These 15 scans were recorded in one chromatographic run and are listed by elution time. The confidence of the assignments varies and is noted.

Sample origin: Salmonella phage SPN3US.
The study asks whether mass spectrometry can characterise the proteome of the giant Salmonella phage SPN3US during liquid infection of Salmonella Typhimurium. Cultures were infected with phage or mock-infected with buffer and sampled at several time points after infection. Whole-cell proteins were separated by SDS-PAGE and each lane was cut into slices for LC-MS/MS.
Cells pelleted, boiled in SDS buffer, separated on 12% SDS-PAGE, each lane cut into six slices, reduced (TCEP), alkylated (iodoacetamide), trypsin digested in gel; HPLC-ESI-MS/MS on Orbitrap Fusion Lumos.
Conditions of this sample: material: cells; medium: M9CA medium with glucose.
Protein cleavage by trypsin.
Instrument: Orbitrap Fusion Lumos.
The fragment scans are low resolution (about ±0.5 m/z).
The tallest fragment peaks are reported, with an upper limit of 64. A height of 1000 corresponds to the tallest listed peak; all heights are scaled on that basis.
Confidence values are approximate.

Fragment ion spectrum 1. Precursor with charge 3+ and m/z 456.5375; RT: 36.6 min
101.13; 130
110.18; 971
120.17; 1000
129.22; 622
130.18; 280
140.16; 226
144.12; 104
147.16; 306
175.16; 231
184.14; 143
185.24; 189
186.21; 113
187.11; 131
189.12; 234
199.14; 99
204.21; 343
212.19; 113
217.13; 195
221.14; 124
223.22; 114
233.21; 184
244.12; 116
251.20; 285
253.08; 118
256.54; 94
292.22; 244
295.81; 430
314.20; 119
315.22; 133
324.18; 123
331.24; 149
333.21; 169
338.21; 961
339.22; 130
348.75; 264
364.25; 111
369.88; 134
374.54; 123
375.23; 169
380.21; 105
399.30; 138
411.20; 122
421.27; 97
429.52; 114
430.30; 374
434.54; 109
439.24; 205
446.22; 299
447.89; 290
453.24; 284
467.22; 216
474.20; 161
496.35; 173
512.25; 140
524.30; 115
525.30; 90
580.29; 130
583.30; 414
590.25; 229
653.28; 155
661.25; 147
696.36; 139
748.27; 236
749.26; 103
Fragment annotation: 120.17 = imm(F), 110.18 = imm(H), 338.21 = y2+, 295.81 = y4++, 453.24 = y3+, 748.27 = y6+, 175.16 = y1+, 590.25 = y4+, 496.35 = y8++, 474.20 = b4-H2O+, 331.24 = y5++ or y8+++, 661.25 = y5+, 101.13 = a1+, 749.26 = y6+ isotope
First choice: QTFDQSAHDYR, firm
Matched intensity: 36%; Cleavages seen: 7 of 10

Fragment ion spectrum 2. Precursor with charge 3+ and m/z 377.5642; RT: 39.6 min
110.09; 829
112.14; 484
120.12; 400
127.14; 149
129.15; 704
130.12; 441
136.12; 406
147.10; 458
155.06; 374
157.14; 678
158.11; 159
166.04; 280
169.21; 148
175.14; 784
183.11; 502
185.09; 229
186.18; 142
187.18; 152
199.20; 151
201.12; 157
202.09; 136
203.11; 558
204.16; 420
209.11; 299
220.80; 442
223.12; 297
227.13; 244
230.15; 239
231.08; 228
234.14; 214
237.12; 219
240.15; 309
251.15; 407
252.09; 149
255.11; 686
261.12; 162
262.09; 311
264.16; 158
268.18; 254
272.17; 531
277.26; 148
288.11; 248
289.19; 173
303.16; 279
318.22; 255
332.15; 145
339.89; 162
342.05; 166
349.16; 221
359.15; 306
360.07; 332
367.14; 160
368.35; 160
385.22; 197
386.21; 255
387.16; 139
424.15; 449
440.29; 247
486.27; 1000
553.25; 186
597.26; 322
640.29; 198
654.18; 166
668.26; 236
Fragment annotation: 110.09 = imm(H), 175.14 = y1+, 157.14 = y1-H2O+, 251.15 = b2+, 223.12 = a2+ or b4-H2O++, 303.16 = y2+, 440.29 = y3+, 668.26 = y5+, 553.25 = y4+, 277.26 = y4++, 332.15 = b3-H2O+
First choice: LHVIDLHKR, firm
Matched intensity: 21%; Cleavages seen: 6 of 8

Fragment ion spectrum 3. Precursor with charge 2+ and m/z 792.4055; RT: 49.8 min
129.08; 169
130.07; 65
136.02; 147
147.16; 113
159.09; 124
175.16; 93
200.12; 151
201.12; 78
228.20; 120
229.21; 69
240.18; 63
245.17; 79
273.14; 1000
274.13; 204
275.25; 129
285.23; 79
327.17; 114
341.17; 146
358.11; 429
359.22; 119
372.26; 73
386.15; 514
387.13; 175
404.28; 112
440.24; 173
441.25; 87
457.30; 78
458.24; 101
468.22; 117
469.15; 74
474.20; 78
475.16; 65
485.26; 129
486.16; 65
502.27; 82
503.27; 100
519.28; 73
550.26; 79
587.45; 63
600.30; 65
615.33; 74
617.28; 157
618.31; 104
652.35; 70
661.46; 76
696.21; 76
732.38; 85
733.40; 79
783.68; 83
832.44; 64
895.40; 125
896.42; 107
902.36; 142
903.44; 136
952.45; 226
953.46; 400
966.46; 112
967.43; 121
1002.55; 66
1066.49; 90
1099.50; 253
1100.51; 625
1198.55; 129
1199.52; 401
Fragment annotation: 273.14 = b3+, 386.15 = b4+, 358.11 = a4+, 1099.50 = y9+, 952.45 = y8+, 387.13 = b4+ isotope, 129.08 = y1-H2O+, 617.28 = y5+, 136.02 = imm(Y), 485.26 = b5+, 1198.55 = y10+, 895.40 = y7+, 159.09 = b2+, 967.43 = b9+, 468.22 = b5-NH3+, 147.16 = y1+, 404.28 = y3+, 503.27 = y4+, 732.38 = y6+, 783.68 = p-H2O++, 245.17 = a3+, 550.26 = y9++, 457.30 = a5+, 615.33 = b6-NH3+, 600.30 = y5-NH3+
First choice: TGNIVFGYDNVEKK, firm
Matched intensity: 49%; Cleavages seen: 11 of 13; Protein match: Uncharacterized protein (SPN3US_0243, G5DEY6)

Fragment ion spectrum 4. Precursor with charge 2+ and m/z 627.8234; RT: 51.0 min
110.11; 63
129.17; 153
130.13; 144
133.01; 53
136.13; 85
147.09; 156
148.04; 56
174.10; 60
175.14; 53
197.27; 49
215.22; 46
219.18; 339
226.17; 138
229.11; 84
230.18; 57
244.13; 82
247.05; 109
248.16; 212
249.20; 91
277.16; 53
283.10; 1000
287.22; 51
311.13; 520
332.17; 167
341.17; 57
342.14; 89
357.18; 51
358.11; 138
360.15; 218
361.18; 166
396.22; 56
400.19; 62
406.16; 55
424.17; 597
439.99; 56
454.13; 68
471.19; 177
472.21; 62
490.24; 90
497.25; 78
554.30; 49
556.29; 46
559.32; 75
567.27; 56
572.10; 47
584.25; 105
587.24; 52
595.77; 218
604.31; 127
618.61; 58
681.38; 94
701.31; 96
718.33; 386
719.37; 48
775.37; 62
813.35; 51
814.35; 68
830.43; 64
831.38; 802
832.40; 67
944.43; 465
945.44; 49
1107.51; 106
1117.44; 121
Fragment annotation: 283.10 = a2+, 831.38 = y7+, 424.17 = b3+, 311.13 = b2+, 944.43 = y8+, 718.33 = y6+, 360.15 = y6++, 248.16 = y2+, 361.18 = y3+, 147.09 = y1+, 129.17 = y1-H2O+, 604.31 = y5+, 1107.51 = y9+, 701.31 = y6-NH3+, 490.24 = y4+, 136.13 = imm(Y), 814.35 = y7-NH3+, 832.40 = y7+ isotope, 396.22 = a3+, 406.16 = b3-H2O+, 587.24 = y5-NH3+, 813.35 = y7-H2O+, 945.44 = y8+ isotope, 554.30 = y9++, 719.37 = y6+ isotope
First choice: M(+15.99)YILNNELTK, firm
Matched intensity: 62%; Cleavages seen: 9 of 9; Protein match: Uncharacterized protein (SPN3US_0135, G5DEM8)

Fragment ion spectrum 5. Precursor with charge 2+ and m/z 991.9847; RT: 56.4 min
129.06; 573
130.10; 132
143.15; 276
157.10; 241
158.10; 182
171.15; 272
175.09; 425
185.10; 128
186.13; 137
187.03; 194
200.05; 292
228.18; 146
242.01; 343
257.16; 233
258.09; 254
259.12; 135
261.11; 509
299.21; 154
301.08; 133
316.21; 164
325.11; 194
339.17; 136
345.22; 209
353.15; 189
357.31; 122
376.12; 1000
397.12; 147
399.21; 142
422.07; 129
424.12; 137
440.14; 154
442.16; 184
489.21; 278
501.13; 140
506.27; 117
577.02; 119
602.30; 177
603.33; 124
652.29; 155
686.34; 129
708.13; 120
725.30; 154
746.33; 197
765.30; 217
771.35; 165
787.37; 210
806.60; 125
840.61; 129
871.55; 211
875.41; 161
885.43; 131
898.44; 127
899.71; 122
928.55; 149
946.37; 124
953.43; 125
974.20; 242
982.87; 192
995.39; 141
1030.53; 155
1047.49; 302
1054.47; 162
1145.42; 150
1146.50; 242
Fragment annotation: 175.09 = y1+, 1047.49 = y10+, 1146.50 = y11+, 157.10 = y1-H2O+, 345.22 = y3+, 746.33 = y7+, 187.03 = a2+, 982.87 = p-H2O++, 602.30 = y5+, 875.41 = y8+, 946.37 = y9+
First choice: LTSEGYSVVTAESGQEGLR, good
Matched intensity: 19%; Cleavages seen: 8 of 18

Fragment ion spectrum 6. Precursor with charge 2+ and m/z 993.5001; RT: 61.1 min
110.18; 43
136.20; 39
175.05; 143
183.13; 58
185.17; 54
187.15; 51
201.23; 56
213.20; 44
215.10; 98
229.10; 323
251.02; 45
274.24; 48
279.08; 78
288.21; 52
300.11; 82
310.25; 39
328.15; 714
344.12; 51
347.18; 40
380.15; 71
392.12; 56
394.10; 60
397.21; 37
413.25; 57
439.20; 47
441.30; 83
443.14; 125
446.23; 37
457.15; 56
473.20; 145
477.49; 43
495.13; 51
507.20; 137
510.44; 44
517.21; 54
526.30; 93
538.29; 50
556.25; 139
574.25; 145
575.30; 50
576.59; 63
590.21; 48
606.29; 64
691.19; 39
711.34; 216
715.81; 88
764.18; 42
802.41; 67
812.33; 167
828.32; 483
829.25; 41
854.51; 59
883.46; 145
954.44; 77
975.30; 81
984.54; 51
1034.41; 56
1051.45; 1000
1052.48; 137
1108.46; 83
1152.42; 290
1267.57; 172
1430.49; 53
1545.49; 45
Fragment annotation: 1051.45 = y10+, 328.15 = b3+, 229.10 = b2+, 1152.42 = y11+, 711.34 = y6+, 1267.57 = y12+, 812.33 = y7+, 473.20 = y4+, 574.25 = y5+, 883.46 = y8+, 175.05 = y1+, 556.25 = b5+, 1052.48 = y10+ isotope, 526.30 = y10++, 715.81 = y13++, 441.30 = b4+, 300.11 = a3+, 954.44 = y9+, 413.25 = a4+, 1034.41 = y10-NH3+, 288.21 = y2+, 984.54 = p-H2O++, 538.29 = b5-H2O+, 575.30 = y5+ isotope, 310.25 = b3-H2O+
First choice: LDVLDYDTPAATHTGQIR, firm
Matched intensity: 63%; Cleavages seen: 15 of 17

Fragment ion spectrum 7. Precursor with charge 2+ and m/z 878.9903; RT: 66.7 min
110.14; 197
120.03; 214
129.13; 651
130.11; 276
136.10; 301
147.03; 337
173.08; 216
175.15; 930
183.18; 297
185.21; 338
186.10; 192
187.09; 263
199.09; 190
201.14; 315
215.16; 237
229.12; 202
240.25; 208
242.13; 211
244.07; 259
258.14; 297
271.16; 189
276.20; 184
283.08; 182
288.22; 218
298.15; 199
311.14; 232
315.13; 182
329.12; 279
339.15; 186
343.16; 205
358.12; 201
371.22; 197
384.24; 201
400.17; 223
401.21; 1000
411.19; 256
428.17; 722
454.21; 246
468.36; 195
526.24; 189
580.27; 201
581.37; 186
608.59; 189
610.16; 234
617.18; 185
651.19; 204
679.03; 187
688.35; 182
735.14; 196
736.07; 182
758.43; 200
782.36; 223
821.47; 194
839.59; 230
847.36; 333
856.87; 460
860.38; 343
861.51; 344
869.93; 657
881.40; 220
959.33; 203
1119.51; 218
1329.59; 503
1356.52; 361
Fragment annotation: 401.21 = y3+, 175.15 = y1+, 428.17 = b4+, 869.93 = p-H2O++, 1329.59 = y12+, 1356.52 = b13+, 860.38 = y8+, 187.09 = a2+, 244.07 = a3+, 411.19 = b4-NH3+, 215.16 = b2+, 400.17 = a4+, 288.22 = y2+, 1119.51 = y10+, 959.33 = y9+, 384.24 = y3-NH3+, 271.16 = y2-NH3+, 617.18 = y5+, 688.35 = y6+
First choice: LTGRPIC(+57.02)VTAATDILR, firm
Matched intensity: 40%; Cleavages seen: 10 of 15

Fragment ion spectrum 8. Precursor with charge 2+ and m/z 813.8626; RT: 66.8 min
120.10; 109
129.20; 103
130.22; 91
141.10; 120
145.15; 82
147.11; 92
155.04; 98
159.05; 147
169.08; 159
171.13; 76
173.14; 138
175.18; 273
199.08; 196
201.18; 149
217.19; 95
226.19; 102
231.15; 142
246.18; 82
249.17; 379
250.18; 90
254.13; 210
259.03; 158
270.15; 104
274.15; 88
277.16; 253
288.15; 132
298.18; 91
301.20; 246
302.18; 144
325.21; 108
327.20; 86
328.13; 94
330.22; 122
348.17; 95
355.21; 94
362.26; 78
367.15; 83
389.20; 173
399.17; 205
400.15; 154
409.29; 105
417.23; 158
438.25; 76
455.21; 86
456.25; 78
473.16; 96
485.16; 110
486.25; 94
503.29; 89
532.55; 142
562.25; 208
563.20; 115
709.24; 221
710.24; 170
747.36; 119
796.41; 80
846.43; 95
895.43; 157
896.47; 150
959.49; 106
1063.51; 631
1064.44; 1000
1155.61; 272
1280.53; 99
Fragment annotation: 1063.51 = y9+, 249.17 = a2+, 175.18 = y1+, 277.16 = b2+, 709.24 = y6+, 562.25 = y5+, 417.23 = b4-H2O+, 259.03 = b2-H2O+, 895.43 = y7+, 159.05 = imm(W), 532.55 = y9++, 330.22 = b3-H2O+, 120.10 = imm(F), 348.17 = b3+
First choice: EFASEPAWFGNTDR, firm
Matched intensity: 31%; Cleavages seen: 7 of 13

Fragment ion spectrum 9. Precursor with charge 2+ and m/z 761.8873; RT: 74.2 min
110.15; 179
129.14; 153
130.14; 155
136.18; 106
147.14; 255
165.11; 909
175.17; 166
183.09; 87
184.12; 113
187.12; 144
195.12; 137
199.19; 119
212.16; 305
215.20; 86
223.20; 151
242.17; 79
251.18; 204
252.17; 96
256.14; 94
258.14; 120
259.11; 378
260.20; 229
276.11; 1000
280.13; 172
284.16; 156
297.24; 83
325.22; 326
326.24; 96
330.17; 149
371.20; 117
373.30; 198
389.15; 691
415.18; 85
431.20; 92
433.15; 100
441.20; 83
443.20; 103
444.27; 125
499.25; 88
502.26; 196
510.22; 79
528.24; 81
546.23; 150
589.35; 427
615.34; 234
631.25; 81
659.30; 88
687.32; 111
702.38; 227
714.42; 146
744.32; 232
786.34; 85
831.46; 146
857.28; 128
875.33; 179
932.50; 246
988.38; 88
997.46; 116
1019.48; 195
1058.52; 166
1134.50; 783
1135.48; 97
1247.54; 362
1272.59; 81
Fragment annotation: 276.11 = y2+, 1134.50 = b10+, 389.15 = y3+, 259.11 = y2-NH3+, 1247.54 = b11+, 147.14 = y1+, 702.38 = b6+, 1019.48 = b9+, 129.14 = y1-H2O+, 546.23 = a5+, 258.14 = y2-H2O+, 371.20 = y3-H2O+, 443.20 = b4-H2O+, 433.15 = a4+, 1135.48 = b10+ isotope, 786.34 = b7-NH3+, 510.22 = b9++
First choice: (+42.01)-M(+15.99)AISIKTSEDIEK, good
Matched intensity: 39%; Cleavages seen: 5 of 12

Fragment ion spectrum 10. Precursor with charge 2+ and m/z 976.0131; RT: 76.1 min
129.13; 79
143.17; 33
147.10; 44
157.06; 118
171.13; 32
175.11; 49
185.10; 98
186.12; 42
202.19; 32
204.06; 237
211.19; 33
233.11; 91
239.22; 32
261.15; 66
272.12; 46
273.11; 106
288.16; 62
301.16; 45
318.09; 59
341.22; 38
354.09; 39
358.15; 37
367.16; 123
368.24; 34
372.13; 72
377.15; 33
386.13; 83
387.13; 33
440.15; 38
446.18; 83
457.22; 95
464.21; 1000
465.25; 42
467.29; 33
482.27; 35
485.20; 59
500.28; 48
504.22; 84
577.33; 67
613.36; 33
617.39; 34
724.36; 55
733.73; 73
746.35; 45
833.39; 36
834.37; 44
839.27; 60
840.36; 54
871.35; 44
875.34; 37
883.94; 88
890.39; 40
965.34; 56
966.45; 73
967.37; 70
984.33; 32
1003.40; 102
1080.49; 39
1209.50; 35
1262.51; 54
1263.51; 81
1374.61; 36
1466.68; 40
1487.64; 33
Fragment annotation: 464.21 = y4+, 204.06 = y2+, 367.16 = y3+, 157.06 = a2+, 185.10 = b2+, 457.22 = a6+, 883.94 = y17++, 446.18 = y4-H2O+, 386.13 = b5+, 129.13 = y1-H2O+, 966.45 = b11-H2O+, 577.33 = y5+, 839.27 = y7+, 485.20 = b6+, 272.12 = b3+, 301.16 = a4+, 147.10 = y1+, 871.35 = b10+, 465.25 = y4+ isotope, 1466.68 = y13+, 1080.49 = y9+, 358.15 = a5+, 1374.61 = b14+, 467.29 = b6-H2O+, 1487.64 = b15+, 613.36 = b8+, 984.33 = b11+
First choice: ALSGGVGAEELKDFIPYGK, firm
Matched intensity: 59%; Cleavages seen: 13 of 18

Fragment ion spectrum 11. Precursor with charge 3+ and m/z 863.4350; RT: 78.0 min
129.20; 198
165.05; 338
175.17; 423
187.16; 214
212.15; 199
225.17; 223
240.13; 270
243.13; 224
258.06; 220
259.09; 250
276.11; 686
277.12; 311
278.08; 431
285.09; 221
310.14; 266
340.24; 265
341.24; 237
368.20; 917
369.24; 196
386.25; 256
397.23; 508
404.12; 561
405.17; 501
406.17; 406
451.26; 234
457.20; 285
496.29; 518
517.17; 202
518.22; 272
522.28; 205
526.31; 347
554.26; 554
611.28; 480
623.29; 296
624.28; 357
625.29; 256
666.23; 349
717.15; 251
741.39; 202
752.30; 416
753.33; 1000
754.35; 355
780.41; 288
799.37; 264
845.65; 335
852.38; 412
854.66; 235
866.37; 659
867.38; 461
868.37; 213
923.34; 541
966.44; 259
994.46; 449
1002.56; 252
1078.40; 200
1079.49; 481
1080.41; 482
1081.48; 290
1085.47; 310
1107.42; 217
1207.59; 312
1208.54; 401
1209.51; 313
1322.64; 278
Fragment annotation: 753.33 = y7+, 368.20 = b3-H2O+, 554.26 = b5+, 923.34 = y9+, 611.28 = b12-H2O++, 994.46 = y10+, 752.30 = y15++, 852.38 = y8+, 754.35 = y7+ isotope, 666.23 = y6+, 1085.47 = b10+, 780.41 = b7+, 457.20 = b4+, 966.44 = b9-H2O+, 386.25 = b3+, 1107.42 = y11+, 741.39 = b14++, 369.24 = b3-H2O+ isotope
First choice: TFHAPLIM(+15.99)GTPGLELAAVSSSDETK, good
Matched intensity: 33%; Cleavages seen: 11 of 24

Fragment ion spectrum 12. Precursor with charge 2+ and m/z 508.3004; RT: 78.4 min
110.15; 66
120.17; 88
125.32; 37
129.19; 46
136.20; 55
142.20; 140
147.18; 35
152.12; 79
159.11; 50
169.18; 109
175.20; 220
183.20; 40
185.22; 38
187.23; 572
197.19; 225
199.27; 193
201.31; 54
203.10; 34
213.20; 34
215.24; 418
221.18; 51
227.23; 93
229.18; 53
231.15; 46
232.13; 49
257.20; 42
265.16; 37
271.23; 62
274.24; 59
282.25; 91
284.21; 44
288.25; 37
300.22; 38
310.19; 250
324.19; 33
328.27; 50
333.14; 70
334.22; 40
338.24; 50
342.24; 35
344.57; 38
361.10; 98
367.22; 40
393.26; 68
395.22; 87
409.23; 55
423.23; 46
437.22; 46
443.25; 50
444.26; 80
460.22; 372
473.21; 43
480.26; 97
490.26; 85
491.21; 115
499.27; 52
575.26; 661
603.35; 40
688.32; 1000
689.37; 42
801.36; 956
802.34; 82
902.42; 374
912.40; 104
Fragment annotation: 688.32 = y5+, 801.36 = y6+, 575.26 = y4+, 187.23 = a2+, 215.24 = b2+, 902.42 = y7+, 460.22 = y3+, 310.19 = b3-H2O+, 197.19 = b2-H2O+, 175.20 = y1+, 802.34 = y6+ isotope, 274.24 = y2+, 499.27 = p-H2O++, 159.11 = imm(W), 328.27 = b3+, 423.23 = b4-H2O+, 689.37 = y5+ isotope, 257.20 = y2-NH3+, 300.22 = a3+, 288.25 = y4++
First choice: LTIIDWVR, firm
Matched intensity: 66%; Cleavages seen: 7 of 7

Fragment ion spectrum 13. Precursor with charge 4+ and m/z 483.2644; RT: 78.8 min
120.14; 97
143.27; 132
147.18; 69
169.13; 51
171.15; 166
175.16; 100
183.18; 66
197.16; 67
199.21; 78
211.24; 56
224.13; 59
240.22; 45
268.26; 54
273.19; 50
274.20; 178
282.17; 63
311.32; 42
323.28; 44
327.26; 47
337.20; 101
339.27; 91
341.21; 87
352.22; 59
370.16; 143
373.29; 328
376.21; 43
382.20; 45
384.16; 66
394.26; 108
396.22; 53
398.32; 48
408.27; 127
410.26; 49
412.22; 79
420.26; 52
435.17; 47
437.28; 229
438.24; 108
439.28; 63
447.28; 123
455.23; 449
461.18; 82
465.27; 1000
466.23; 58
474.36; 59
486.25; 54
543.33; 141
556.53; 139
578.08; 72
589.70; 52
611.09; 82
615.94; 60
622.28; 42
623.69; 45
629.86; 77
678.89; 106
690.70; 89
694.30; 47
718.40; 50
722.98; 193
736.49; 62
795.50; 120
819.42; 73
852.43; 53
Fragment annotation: 373.29 = y3+, 722.98 = b12++, 274.20 = y2+, 171.15 = a2+, 543.33 = y5+, 556.53 = b9++, 678.89 = y11++, 175.16 = y1+, 120.14 = imm(F), 199.21 = b2+, 629.86 = b10++, 819.42 = y7+, 736.49 = y12++, 486.25 = y4+
First choice: VVM(+15.99)LDHRPFFEGLVVR, firm
Matched intensity: 27%; Cleavages seen: 10 of 15; Protein match: Uncharacterized protein (SPN3US_0169, G5DER2)

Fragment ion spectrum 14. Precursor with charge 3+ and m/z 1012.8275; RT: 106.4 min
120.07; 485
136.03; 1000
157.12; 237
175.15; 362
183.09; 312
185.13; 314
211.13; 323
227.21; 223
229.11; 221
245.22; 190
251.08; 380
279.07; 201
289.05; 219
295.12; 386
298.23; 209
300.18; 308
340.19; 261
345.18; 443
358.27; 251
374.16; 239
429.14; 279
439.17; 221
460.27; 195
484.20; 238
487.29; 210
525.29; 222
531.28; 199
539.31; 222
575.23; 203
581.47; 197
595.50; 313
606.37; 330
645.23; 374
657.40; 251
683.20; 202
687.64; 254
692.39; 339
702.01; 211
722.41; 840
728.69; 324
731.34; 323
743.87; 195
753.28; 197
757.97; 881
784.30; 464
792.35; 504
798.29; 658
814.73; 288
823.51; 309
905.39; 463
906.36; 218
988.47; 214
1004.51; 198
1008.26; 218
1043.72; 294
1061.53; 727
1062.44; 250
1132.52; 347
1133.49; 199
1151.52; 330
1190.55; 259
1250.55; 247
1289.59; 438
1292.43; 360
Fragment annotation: 136.03 = imm(Y), 757.97 = b15-H2O++, 722.41 = b14-H2O++, 1061.53 = y10+, 792.35 = y7+, 120.07 = imm(F), 905.39 = y8+, 345.18 = y3+, 1289.59 = b25++, 175.15 = y1+, 1292.43 = y12+, 1132.52 = y11+, 606.37 = b12++, 731.34 = b14++, 823.51 = b16++, 300.18 = b3+, 1062.44 = y10+ isotope, 157.12 = y1-H2O+, 229.11 = b2+, 906.36 = y8+ isotope, 988.47 = b19++, 531.28 = y5+, 1133.49 = y11+ isotope, 1004.51 = y9+, 753.28 = y14++, 743.87 = y14-H2O++, 460.27 = y4+
First choice: MPALM(+15.99)AGHSLGEYSALVC(+57.02)AGVINFADAVR, tentative or M(+15.99)PALMAGHSLGEYSALVC(+57.02)AGVINFADAVR, tentative

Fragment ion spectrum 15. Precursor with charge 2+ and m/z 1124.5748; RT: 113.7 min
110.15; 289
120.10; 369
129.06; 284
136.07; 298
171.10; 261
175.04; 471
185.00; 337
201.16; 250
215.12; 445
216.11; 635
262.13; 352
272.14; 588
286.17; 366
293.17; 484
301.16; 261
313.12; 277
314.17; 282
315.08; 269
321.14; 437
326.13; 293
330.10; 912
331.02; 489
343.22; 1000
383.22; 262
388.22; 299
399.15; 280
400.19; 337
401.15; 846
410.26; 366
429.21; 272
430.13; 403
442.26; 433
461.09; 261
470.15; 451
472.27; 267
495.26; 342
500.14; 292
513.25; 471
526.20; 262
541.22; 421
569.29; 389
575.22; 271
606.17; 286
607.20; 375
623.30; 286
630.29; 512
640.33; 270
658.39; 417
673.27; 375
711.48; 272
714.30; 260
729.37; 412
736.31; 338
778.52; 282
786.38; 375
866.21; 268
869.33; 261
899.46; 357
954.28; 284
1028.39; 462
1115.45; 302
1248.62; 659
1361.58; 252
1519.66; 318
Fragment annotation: 343.22 = y3+, 330.10 = b3+, 401.15 = a4+, 1248.62 = y11+, 272.14 = y2+, 630.29 = a7+, 513.25 = y5+, 175.04 = y1+, 1028.39 = y9+, 215.12 = b2+, 442.26 = y4+, 658.39 = b7+, 729.37 = b8+, 569.29 = b6-H2O+, 673.27 = y6+, 786.38 = y7+ or b9+, 899.46 = y8+, 495.26 = y5-H2O+, 1519.66 = y14+, 1115.45 = p-H2O++, 136.07 = imm(Y), 326.13 = y3-NH3+, 500.14 = b5+, 313.12 = b3-NH3+, 429.21 = b4+, 640.33 = b7-H2O+, 472.27 = a5+, 869.33 = b10-H2O+, 1361.58 = y12+
First choice: VDDVASAAGTLGYELLC(+57.02)AVAPR, good
Matched intensity: 52%; Cleavages seen: 16 of 21